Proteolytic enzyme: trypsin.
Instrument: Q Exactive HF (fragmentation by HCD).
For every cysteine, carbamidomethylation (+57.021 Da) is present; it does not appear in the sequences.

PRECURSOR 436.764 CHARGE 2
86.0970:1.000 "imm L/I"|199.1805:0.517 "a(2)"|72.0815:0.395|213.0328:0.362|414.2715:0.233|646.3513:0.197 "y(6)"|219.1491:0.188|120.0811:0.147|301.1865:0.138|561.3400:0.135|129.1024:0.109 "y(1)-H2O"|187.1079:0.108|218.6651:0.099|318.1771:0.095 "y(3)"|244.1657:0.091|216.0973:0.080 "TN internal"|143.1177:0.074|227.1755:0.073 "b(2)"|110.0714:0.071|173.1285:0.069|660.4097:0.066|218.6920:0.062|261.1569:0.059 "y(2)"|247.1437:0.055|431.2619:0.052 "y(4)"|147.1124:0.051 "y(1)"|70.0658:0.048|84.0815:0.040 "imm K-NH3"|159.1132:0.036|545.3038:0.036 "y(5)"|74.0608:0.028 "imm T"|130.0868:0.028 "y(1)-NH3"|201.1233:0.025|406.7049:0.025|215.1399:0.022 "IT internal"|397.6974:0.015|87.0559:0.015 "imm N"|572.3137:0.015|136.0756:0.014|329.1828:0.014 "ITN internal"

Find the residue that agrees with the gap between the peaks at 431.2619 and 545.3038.
The distance between the peaks is 114.0419, which fits the residue mass of asparagine (N), 114.0429.

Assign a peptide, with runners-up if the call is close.
1. LITNLGNK [0.99]

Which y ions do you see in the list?
y1, y2, y3, y4, y5 and y6.